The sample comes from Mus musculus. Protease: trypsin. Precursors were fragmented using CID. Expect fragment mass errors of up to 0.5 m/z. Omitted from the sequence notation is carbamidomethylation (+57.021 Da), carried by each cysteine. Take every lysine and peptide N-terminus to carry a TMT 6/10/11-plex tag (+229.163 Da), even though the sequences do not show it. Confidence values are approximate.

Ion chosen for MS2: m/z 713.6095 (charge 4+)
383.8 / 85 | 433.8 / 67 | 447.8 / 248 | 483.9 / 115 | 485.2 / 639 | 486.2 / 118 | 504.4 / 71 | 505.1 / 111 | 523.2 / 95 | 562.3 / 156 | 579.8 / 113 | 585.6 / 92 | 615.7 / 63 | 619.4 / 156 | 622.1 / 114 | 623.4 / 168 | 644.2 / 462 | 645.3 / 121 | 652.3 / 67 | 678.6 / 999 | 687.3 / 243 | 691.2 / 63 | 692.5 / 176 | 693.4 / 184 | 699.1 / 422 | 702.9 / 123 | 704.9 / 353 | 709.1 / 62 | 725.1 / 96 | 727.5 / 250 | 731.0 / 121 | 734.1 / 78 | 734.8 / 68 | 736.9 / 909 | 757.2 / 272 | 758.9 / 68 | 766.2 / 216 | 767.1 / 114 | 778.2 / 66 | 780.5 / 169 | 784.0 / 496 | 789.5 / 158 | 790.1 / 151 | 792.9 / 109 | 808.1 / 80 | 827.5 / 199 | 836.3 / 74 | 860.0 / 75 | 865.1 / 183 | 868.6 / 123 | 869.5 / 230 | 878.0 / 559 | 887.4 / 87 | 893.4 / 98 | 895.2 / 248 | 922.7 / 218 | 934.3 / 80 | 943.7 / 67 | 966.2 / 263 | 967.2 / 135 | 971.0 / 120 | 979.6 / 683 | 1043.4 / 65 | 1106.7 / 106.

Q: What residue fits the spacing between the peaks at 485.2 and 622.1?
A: Peak-to-peak difference 136.9; matches histidine (H), residue mass 137.1.

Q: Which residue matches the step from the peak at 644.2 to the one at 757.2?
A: The gap is 113.0, which matches leucine or isoleucine (L/I), residue mass 113.1.

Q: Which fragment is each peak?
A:
- y4, 485.2
- y5 +H, 622.1
- y7 +GS, 766.2
- y8 +E, 895.2
- y9 +A, 966.2
- y14^2, 734.1
- y18^2, 979.6
- y19^3 +H, 699.1
- y20^3 +L, 736.9
- b4, 644.2
- b5 +L, 757.2
- b8^2 +HND, 562.3
- b9^2 +N, 619.4
- b12^2 +FSL, 792.9
- b13^2 +S, 836.3
- b17^2, 1043.4
- b15-H2O^2, 934.3
- y4 M+1, 486.2
- b4 M+1, 645.3
- y7 M+1, 767.1
- y9 M+1, 967.2

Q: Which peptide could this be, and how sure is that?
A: TPSELHNDNFSLSTIAEGSHPNVR (99%)

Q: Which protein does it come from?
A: Chondroitin sulfate proteoglycan 5 (Cspg5, Q71M36), residues 465 to 488.